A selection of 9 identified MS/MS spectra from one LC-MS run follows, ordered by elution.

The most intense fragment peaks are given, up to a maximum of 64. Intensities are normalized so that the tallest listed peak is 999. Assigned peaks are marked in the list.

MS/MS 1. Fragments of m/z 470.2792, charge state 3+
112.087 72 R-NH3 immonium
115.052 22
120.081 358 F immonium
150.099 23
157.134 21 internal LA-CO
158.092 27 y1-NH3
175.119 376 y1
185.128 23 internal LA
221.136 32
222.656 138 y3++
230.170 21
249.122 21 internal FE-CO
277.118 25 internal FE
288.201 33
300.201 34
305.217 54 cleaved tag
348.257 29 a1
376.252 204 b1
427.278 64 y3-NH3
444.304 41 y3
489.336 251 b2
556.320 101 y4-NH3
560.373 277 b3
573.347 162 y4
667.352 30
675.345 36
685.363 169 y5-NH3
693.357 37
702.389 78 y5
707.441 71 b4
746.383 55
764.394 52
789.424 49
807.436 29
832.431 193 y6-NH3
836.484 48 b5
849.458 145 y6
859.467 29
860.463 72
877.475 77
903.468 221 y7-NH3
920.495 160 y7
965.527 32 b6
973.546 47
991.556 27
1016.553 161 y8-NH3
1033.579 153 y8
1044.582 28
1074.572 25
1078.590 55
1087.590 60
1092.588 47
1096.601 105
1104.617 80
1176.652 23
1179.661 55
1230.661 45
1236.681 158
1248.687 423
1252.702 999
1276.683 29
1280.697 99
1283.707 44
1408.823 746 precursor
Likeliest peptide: (tmtpro)-ALAFEELRR
P(correct): 99%
Theoretical neutral mass: 1407.8159 Da; Error: -0.1 ppm; Matched intensity: 60%

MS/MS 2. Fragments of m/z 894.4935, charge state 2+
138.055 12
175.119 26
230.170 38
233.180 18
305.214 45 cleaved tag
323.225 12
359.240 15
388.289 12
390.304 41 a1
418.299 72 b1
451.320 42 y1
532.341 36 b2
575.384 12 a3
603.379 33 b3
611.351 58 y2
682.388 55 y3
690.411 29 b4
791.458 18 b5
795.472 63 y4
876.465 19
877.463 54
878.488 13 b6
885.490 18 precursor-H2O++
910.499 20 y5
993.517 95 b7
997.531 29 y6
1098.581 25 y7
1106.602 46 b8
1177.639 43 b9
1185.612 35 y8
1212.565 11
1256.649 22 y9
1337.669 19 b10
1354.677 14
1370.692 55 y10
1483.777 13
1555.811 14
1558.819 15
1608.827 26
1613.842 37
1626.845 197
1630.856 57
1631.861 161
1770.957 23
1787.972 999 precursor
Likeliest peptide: (tmtpro)-INASTSDLAC(cam)K(tmtpro)
P(correct): 99%
Theoretical neutral mass: 1786.9744 Da; Error: -1.1 ppm; Matched intensity: 71%; Protein: Netrin receptor UNC5A (Unc5a, O08721)

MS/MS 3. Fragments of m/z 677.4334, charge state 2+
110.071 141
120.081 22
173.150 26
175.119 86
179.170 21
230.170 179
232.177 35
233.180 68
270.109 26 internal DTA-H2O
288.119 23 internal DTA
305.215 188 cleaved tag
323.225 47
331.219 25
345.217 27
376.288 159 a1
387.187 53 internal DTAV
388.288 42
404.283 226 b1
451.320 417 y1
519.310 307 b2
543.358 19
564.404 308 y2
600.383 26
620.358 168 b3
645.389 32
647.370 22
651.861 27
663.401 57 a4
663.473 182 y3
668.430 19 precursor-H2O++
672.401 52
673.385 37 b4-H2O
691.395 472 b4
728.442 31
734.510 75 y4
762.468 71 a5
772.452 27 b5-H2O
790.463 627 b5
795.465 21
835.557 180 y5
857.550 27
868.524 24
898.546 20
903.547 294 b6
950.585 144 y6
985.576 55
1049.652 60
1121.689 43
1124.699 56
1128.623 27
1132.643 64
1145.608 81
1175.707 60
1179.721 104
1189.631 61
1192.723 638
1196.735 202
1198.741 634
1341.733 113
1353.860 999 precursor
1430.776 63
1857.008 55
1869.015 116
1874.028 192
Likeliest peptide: (tmtpro)-VDTAVIK(tmtpro)
P(correct): 99%
Theoretical neutral mass: 1352.8524 Da; Error: -0.1 ppm; Matched intensity: 58%
Probable second peptide in the scan: (tmtpro)-RVEPVC(cam)SGLQAQILR [z=3] - 175.12 is y1; 600.38 is y5; 728.44 is y6; 898.55 is y8; 985.58 is y9; 1145.61 is y10; 1189.63 is b8; 1341.73 is y12; 1430.78 is b10

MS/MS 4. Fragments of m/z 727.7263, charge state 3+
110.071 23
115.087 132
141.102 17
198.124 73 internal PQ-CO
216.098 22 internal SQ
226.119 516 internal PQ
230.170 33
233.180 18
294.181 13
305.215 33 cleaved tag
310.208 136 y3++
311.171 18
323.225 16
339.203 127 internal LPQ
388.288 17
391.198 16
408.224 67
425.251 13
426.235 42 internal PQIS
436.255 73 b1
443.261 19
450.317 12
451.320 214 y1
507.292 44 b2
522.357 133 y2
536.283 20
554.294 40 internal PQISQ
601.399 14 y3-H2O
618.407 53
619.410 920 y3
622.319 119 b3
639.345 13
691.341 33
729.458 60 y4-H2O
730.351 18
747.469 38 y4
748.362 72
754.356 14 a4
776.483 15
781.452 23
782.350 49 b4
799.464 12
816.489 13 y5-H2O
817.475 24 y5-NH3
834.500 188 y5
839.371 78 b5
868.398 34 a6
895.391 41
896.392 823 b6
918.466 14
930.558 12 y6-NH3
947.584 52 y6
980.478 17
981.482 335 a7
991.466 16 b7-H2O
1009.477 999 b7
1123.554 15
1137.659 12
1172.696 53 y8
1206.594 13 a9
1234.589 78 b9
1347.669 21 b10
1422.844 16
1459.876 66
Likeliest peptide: (tmtpro)-MADC(cam)GGLPQISQPAK(tmtpro)
P(correct): 99%
Theoretical neutral mass: 2180.1579 Da; Error: -0.4 ppm; Matched intensity: 86%

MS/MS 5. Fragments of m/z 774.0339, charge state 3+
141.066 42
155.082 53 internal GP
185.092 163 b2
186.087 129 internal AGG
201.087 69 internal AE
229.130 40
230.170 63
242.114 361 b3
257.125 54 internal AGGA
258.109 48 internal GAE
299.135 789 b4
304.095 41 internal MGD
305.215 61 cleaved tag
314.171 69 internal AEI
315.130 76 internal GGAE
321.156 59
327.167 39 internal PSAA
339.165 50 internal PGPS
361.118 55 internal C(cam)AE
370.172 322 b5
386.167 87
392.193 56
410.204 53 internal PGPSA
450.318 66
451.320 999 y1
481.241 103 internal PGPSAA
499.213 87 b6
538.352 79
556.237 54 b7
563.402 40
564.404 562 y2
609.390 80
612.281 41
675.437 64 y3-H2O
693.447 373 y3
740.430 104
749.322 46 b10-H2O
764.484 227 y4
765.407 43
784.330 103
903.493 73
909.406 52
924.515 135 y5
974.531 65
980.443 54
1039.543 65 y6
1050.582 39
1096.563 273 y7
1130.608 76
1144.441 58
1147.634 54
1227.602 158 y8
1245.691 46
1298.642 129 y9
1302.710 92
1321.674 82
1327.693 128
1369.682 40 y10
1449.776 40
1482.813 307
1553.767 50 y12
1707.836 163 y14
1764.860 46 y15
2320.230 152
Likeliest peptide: (ac)-AAGGAEGGPGPSAAMGDC(cam)AEIK(tmtpro)
P(correct): 99%
Theoretical neutral mass: 2319.0796 Da; Error: +0.1 ppm; Matched intensity: 73%; Protein: DM1 locus, WD repeat containing (Dmwd, F1M3D2)

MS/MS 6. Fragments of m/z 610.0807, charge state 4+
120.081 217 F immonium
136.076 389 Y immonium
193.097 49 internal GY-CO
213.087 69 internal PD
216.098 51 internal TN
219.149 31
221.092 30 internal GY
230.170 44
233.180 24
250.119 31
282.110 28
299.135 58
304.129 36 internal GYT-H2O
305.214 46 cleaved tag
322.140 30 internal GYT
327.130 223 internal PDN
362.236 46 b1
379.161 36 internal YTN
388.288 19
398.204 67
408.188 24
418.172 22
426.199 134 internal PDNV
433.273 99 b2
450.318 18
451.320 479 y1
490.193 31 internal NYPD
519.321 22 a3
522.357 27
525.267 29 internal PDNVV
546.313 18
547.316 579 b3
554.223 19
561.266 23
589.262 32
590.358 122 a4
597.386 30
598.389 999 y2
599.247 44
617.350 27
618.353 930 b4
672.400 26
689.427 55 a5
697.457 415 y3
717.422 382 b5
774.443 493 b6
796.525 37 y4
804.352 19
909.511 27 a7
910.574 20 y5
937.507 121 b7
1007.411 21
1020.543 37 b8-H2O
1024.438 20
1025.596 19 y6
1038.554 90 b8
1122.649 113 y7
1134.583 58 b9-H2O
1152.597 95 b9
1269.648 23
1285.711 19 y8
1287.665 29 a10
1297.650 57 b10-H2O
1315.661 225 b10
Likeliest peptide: (tmtpro)-GANAVGYTNYPDNVVFK(tmtpro)
P(correct): 99%
Theoretical neutral mass: 2436.2935 Da; Error: +0.1 ppm; Matched intensity: 91%; Protein: Pyruvate carboxylase, mitochondrial (Pc, P52873)

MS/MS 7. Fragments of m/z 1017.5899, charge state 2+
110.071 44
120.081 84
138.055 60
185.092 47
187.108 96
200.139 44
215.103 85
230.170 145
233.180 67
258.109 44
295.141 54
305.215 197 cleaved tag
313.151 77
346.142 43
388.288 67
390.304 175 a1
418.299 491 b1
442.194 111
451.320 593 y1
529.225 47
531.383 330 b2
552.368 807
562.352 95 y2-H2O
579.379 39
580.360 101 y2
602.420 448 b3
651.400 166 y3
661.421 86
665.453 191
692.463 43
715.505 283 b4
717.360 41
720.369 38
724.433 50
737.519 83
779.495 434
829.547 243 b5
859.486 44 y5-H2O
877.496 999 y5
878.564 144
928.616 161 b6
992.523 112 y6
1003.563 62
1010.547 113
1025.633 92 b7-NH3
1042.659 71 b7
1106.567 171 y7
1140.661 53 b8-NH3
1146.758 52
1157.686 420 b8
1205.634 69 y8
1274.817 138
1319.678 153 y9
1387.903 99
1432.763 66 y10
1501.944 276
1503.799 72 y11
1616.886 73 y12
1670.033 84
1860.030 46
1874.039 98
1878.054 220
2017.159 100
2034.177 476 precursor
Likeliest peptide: (tmtpro)-IIAINVNDPEAEK(tmtpro)
P(correct): 99%
Theoretical neutral mass: 2033.1654 Da; Error: -0.1 ppm; Matched intensity: 59%; Protein: inorganic diphosphatase (Ppa2, D4A830)

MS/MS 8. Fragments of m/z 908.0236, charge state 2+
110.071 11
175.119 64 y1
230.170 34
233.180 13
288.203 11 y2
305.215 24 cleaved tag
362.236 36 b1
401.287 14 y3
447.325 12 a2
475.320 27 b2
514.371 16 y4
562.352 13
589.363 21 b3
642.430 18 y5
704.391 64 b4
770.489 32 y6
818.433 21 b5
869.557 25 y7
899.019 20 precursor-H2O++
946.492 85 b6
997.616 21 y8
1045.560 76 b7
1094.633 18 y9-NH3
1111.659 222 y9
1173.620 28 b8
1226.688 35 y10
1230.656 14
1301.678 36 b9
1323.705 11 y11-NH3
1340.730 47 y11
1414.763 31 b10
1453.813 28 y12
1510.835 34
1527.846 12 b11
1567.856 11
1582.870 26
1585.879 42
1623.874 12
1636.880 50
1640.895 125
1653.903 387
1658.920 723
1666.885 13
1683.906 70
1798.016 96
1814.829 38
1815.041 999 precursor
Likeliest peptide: (tmtpro)-GLNDNQVQQLLLR
P(correct): 99%
Theoretical neutral mass: 1814.0335 Da; Error: -0.5 ppm; Matched intensity: 55%

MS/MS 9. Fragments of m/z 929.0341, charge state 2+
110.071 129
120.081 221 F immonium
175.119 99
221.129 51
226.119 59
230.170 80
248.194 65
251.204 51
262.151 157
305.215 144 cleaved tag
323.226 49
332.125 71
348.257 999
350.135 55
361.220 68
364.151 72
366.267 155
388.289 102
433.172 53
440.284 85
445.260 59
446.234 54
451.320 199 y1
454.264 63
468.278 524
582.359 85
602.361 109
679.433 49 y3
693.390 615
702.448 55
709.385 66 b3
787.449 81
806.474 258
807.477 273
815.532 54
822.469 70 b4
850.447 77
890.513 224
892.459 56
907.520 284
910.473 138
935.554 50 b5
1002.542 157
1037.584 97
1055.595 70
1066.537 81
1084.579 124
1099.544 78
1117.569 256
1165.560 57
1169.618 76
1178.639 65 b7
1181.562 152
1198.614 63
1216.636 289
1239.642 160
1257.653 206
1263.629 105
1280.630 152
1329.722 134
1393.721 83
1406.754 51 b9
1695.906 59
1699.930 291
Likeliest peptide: (tmtpro)-FQELLQDLDK(tmtpro)
P(correct): 90%
Theoretical neutral mass: 1856.0541 Da; Error: -0.2 ppm; Matched intensity: 10%; Protein: Large ribosomal subunit protein mL64 (Gadd45gip1, Q5XJW2)

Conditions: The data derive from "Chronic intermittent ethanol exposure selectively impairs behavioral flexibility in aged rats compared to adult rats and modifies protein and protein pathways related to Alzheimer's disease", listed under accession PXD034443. Taxonomy: Rattus norvegicus. Sample details: material: hippocampus; time: young adult (8 weeks old at start); tmt mix: ethanol gavage and water gavage rats; fraction: 5. Proteins were subjected to digestion with trypsin. Instrument used: Q Exactive HF.